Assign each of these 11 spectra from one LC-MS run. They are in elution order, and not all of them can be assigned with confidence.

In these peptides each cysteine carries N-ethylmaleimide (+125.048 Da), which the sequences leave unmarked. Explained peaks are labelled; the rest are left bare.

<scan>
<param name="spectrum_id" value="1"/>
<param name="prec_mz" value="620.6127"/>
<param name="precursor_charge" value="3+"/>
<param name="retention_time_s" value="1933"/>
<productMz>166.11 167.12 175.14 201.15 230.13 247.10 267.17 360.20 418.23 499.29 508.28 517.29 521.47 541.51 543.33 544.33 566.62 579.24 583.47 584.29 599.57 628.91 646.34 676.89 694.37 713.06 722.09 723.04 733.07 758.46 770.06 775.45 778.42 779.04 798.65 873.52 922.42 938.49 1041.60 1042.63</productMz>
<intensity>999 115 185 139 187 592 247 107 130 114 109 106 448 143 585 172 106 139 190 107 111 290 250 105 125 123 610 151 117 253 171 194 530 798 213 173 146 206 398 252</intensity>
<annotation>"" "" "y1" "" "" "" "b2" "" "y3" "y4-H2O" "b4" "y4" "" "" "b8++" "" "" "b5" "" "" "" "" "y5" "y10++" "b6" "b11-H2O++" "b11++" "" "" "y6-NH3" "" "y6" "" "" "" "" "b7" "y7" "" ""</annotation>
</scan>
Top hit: HELQAN[+0.9840]CYEEVKDR
Confidence: 0.99
Runners-up: nothing close

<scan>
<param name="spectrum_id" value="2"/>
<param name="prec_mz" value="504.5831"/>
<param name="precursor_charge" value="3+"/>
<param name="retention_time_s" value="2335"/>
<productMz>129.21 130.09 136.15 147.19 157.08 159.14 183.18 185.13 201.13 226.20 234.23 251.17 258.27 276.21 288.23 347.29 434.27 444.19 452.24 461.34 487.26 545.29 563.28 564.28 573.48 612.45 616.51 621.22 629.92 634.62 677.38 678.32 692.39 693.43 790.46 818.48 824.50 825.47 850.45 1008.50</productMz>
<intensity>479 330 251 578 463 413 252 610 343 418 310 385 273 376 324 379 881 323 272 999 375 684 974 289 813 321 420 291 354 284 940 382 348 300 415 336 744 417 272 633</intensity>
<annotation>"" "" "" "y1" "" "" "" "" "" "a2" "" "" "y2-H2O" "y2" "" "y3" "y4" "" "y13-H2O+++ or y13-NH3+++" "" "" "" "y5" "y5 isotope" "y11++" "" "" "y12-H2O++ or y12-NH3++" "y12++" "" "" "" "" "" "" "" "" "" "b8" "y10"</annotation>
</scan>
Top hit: [+26.0157]-NIIHGSDSVESAEK
Confidence: 0.85
Runners-up: other, 0.15

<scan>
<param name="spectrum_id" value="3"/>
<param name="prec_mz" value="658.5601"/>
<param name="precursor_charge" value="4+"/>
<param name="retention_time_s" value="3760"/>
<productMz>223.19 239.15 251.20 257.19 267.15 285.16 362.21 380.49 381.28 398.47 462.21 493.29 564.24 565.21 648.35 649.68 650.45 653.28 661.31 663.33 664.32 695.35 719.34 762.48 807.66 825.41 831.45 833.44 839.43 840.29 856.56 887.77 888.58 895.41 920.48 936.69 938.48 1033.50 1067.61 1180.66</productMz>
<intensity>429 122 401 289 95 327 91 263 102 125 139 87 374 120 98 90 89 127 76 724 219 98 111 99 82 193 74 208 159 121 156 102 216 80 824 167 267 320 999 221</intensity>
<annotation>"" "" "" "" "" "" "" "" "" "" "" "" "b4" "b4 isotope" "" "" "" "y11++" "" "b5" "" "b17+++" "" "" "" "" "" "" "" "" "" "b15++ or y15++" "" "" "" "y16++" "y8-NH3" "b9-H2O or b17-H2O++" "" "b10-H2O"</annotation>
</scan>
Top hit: [+42.0106]-RSYDVPPPPM[+15.9949]EPDHPFYSNISK
Confidence: 0.35
Runners-up: other, 0.65

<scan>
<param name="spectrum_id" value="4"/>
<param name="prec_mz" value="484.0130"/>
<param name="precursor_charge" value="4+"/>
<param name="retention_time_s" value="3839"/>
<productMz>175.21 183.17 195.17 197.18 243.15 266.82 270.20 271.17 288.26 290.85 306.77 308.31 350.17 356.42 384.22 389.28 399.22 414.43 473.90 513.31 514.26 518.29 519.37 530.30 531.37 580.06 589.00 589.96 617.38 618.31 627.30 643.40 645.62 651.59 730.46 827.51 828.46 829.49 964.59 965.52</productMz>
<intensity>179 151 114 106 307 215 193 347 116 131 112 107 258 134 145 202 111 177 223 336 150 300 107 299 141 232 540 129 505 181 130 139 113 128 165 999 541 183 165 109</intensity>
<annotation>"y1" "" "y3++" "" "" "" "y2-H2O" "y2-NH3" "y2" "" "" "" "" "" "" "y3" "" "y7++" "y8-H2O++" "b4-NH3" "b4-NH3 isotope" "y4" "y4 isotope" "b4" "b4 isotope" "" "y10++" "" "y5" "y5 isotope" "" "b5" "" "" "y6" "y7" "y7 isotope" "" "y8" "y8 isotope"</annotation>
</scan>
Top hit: KHLEINPDHPIVETLR + a sodium ion in place of a proton (+21.982 Da) (site open)
Confidence: 0.90
Runners-up: nothing close

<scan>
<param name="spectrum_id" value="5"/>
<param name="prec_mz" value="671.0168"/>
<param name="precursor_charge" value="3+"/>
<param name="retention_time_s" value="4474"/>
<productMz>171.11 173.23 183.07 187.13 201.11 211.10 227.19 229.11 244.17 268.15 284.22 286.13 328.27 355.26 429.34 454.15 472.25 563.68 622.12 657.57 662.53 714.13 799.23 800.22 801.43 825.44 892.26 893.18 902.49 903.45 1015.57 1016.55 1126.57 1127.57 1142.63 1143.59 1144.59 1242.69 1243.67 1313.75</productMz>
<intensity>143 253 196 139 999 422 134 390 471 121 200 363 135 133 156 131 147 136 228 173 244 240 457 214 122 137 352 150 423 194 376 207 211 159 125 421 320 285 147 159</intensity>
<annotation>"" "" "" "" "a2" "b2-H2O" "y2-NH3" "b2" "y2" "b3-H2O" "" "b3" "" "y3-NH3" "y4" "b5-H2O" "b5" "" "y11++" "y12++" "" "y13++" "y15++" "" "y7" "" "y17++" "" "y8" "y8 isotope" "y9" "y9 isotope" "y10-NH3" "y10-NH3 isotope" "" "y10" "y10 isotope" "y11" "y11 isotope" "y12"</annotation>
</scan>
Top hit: [+42.0106]-DAGEGLLAVQITDQEGKPK
Confidence: 0.65
Runners-up: other, 0.35

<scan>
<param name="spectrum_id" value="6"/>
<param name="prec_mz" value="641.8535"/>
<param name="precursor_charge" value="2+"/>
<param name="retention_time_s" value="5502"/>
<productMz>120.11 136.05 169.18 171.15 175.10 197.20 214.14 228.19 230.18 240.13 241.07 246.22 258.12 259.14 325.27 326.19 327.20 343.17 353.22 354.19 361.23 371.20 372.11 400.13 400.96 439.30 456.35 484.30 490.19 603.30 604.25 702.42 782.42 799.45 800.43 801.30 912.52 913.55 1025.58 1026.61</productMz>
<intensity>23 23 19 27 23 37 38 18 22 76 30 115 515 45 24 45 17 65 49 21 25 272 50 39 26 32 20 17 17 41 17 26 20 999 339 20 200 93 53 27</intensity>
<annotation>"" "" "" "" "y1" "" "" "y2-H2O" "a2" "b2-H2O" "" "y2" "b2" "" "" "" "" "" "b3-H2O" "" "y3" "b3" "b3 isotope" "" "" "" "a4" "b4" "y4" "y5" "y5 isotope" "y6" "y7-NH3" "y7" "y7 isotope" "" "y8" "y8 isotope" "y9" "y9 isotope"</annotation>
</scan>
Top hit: [+42.0106]-TNIIPVIEDAR
Confidence: 0.60
Runners-up: [+42.0106]-TNIIPVLEDAR, 0.25; other, 0.15
These differ only by I and L, which have the same mass.

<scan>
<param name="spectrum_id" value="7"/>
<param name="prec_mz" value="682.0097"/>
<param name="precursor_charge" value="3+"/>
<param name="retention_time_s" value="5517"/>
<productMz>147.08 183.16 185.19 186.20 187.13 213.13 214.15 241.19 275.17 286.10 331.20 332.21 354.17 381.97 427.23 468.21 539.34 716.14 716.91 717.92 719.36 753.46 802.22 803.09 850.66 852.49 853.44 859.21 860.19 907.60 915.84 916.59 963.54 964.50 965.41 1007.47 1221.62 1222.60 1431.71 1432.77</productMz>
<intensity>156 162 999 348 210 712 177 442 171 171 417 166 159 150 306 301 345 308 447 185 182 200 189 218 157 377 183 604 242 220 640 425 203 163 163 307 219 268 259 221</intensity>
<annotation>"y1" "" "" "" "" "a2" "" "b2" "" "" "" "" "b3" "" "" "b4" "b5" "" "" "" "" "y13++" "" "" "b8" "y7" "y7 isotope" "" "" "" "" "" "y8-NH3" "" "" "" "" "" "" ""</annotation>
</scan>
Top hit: [+26.0157]-VDINAPDVDVQGPDWHLK
Confidence: 0.40
Runners-up: other, 0.60

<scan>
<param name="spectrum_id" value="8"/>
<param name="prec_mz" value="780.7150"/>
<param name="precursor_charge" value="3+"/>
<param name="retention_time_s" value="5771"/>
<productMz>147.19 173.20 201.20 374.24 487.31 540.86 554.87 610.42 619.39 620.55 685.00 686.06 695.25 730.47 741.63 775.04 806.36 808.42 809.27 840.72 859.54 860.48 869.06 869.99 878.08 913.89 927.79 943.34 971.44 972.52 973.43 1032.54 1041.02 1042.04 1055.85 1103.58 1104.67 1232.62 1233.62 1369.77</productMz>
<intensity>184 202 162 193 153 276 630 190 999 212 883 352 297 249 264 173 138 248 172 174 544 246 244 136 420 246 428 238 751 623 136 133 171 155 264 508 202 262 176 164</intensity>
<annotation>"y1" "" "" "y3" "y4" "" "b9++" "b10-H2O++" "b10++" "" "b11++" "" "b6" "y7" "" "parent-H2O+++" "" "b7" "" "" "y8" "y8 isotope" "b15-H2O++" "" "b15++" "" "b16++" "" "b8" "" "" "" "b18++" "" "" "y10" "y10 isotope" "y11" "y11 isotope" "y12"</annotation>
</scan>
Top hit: TREGNDLYHEMIESGVINLK with a sodium ion in place of a proton (+21.982 Da) (unlocalised)
Confidence: 0.90
Runners-up: nothing close

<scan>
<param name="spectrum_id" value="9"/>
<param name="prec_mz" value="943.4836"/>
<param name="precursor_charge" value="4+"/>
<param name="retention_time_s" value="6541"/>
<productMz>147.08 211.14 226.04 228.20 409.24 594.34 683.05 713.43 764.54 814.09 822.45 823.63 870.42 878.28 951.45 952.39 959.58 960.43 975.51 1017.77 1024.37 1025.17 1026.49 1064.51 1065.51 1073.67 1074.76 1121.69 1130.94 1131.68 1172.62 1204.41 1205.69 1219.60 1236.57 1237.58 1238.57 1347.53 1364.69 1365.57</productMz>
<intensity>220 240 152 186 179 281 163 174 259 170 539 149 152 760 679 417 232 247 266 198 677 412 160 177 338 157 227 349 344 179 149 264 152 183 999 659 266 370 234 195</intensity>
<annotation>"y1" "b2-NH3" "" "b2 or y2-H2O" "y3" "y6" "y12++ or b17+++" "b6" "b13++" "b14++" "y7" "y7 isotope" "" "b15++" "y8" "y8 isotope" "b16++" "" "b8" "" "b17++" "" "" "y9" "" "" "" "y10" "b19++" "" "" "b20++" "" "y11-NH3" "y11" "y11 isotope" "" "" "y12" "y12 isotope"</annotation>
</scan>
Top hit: LNKPFLFDTKPLIVQYEVNFQN[+0.9840]GIECGGAYVK
Confidence: 0.98
Runners-up: nothing close

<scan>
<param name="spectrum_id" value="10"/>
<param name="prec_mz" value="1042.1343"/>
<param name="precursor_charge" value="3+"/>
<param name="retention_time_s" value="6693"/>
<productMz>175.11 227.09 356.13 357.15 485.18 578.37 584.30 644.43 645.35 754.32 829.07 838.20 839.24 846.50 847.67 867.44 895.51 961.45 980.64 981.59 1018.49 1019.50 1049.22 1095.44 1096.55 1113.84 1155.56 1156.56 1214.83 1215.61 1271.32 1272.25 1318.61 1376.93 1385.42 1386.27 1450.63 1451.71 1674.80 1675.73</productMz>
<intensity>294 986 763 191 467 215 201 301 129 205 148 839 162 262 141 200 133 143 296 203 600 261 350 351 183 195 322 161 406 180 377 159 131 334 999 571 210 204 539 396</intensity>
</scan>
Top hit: no peptide assigned

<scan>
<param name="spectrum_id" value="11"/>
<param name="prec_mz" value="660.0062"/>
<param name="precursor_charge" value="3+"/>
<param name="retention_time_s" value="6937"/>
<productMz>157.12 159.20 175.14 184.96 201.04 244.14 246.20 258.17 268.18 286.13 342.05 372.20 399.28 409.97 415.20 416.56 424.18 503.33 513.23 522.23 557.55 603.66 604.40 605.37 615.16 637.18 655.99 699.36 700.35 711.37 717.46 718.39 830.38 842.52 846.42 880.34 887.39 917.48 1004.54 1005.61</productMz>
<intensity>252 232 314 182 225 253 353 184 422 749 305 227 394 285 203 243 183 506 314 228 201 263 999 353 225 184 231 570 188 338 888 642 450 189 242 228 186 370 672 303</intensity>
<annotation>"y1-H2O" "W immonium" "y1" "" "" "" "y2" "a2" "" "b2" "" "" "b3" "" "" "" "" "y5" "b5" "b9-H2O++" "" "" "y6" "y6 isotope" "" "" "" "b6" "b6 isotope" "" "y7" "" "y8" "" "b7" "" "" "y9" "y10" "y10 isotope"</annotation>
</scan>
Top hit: [+42.0106]-DQLGGWFQSSLLTSVAAR
Confidence: 0.85
Runners-up: other, 0.15

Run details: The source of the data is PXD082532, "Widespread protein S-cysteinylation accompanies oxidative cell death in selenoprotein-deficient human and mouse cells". Species listed for the study: Homo sapiens and Mus musculus. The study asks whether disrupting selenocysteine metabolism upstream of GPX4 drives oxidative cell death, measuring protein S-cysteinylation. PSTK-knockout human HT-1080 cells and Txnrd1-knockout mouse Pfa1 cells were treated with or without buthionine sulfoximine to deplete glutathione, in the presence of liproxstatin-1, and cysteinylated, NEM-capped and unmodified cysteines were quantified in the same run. In situ TCA precipitation, lysis with NEM thiol blocking, acetone re-precipitation, in-gel trypsin digestion; C18 nanoLC 130-min gradient, Orbitrap Fusion Lumos with FAIMS (-40/-55/-70 V), DDA with HCD and ion-trap MS2. Recorded for this sample: extract: in-gel tryptic digest. Protease: trypsin. Instrument and fragmentation method: Orbitrap Fusion Lumos, HCD. Expect fragment mass errors of up to 0.5 m/z.